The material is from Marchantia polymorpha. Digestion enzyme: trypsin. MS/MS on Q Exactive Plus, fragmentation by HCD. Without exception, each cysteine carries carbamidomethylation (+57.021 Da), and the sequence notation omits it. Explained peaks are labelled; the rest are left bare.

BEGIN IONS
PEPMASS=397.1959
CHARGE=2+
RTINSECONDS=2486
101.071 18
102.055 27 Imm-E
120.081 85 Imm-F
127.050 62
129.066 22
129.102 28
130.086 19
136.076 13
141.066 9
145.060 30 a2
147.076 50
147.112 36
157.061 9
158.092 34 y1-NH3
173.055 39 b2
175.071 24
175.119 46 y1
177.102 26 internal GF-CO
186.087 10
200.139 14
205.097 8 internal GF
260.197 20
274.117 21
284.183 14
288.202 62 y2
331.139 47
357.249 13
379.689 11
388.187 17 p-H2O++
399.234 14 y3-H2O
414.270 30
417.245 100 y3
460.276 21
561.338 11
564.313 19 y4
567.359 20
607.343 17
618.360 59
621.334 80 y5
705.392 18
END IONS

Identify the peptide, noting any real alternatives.
- GDGFELR: 0.99

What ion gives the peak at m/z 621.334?
The m/z 621.334 peak is y5, meaning the last 5 residues (GFELR), charge 1+.